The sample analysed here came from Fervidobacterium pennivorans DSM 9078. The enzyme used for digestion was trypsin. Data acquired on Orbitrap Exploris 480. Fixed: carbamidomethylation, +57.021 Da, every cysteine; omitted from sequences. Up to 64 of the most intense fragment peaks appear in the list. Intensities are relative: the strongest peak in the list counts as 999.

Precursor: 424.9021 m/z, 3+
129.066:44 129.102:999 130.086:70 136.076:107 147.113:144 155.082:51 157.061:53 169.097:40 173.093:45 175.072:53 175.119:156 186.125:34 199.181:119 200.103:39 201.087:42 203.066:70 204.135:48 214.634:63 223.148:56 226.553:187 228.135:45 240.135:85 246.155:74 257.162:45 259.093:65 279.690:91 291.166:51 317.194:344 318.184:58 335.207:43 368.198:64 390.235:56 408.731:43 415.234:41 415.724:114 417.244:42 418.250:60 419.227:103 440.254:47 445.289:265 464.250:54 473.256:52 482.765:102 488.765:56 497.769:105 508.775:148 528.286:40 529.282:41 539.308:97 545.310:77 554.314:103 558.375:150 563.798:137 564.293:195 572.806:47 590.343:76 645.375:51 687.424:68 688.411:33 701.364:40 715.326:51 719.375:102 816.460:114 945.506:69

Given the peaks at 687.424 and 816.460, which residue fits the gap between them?
It works out to 129.036, which fits glutamate (E) (residue mass 129.043).

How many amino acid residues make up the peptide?
Residues: 11.

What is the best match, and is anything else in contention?
KQAEEELKAAR 0.99

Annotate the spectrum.
175.119 → y1
214.634 → y4-NH3²⁺
223.148 → y4²⁺
240.135 → b2-NH3
246.155 → y2
257.162 → b2
279.690 → y5²⁺
317.194 → y3
335.207 → y6-H2O²⁺
408.731 → y7²⁺
419.227 → precursor-NH3³⁺
445.289 → y4
464.250 → y8-H2O²⁺
473.256 → y8²⁺
508.775 → y9²⁺
558.375 → y5
563.798 → y10-H2O²⁺
564.293 → y10-NH3²⁺
572.806 → y10²⁺
687.424 → y6
715.326 → b6
816.460 → y7
945.506 → y8

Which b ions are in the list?
b2 and b6.

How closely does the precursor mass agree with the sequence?
A theoretical m/z of 424.9017 puts the error at +0.9 ppm.

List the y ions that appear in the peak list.
y1, y2, y3, y4, y5, y6, y7, y8, y9 and y10.